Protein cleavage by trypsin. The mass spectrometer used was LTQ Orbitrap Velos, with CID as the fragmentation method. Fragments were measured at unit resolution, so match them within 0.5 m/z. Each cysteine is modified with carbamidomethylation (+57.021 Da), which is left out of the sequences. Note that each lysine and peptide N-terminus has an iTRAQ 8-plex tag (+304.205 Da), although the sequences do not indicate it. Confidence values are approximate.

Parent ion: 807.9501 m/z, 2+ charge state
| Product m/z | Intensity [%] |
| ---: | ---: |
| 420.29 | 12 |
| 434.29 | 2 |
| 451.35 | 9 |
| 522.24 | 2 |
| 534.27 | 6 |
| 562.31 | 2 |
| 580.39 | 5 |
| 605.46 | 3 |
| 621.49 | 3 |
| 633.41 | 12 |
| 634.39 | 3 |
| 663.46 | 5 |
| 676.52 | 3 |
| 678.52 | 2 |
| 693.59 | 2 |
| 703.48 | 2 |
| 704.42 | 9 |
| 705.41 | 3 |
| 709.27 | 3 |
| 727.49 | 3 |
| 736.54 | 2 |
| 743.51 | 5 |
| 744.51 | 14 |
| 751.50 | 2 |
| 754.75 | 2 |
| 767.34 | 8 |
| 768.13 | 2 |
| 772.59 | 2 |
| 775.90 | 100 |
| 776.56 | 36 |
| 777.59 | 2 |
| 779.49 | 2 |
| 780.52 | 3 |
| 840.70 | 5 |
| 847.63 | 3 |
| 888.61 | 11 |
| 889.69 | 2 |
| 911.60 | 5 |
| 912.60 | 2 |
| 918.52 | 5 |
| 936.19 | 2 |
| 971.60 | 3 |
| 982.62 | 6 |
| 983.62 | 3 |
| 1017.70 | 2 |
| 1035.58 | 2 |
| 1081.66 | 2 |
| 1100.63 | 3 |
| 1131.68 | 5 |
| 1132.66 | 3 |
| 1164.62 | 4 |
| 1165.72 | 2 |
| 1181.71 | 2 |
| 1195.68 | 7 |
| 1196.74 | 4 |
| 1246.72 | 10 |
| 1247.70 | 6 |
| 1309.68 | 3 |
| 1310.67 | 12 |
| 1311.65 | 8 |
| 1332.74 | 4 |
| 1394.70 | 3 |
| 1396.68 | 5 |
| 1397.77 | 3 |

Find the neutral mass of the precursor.
1613.886 Da, i.e. (m/z − 1.00728) × 2.

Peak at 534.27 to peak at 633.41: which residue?
Spacing 99.14 -> valine (V), residue mass 99.07.

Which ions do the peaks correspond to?
b1 at 420.29, b3 at 633.41, b6 at 888.61, b4 at 704.42, y1 at 451.35, y8 at 1195.68, y6 at 982.62, b2 at 534.27, y2 at 580.39, y5 at 911.60, y8 13C at 1196.74, b8 at 1164.62, a3 at 605.46, y3 at 727.49, b3 13C at 634.39, b4 13C at 705.41, y6 13C at 983.62, b7 at 1035.58, y5 13C at 912.60, y7 at 1081.66, y2-H2O at 562.31, b7-H2O at 1017.70, b6 13C at 889.69, b8 13C at 1165.72

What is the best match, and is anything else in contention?
DNVAALM(+15.99)EK (0.99)

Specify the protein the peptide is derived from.
non-specific serine/threonine protein kinase (Vrk1, A0A8I5XW39, Rattus norvegicus), residues 280 to 288; number of other genes with the same peptide: 1.

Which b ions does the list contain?
b1, b2, b3, b4, b6, b7 and b8.

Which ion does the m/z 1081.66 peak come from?
Identity of m/z 1081.66: y7 - the last 7 residues (VAALMEK), charge 1+.

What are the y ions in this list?
y1, y2, y3, y5, y6, y7 and y8.